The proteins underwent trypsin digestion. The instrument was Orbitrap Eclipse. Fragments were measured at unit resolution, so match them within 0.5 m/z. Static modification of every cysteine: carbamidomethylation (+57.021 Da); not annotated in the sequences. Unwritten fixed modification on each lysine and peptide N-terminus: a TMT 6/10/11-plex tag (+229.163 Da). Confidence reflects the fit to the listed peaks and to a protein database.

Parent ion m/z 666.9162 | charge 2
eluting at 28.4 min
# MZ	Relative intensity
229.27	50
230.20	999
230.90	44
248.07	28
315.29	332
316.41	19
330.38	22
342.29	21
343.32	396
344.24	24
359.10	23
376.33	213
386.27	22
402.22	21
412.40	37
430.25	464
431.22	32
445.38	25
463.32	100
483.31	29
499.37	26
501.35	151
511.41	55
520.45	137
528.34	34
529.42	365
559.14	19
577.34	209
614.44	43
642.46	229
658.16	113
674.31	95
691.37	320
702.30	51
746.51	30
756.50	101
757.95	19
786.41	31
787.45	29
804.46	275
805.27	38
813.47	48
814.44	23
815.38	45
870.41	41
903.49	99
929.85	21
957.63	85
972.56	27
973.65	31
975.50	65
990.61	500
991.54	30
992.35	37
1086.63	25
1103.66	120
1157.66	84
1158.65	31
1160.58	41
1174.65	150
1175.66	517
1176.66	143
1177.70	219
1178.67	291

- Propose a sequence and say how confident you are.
  ISVINGGSK (99%)

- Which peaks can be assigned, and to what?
  376.33 = y1 | 463.32 = y2 | 520.45 = y3 | 577.34 = y4 | 691.37 = y5 | 804.46 = y6 | 903.49 = y7 | 990.61 = y8 | 343.32 = b1 | 430.25 = b2 | 529.42 = b3 | 642.46 = b4 | 756.50 = b5 | 813.47 = b6 | 870.41 = b7 | 957.63 = b8 | 445.38 = y2-H2O | 674.31 = y5-NH3 | 786.41 = y6-H2O | 972.56 = y8-H2O | 973.65 = y8-NH3 | 412.40 = b2-H2O | 511.41 = b3-H2O | 315.29 = a1 | 402.22 = a2 | 501.35 = a3 | 614.44 = a4 | 658.16 = p-H2O++ | 431.22 = b2 isotope | 805.27 = y6 isotope | 814.44 = b6 isotope | 991.54 = y8 isotope

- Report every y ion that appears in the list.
  y1, y2, y3, y4, y5, y6, y7 and y8.

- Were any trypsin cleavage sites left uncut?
  No.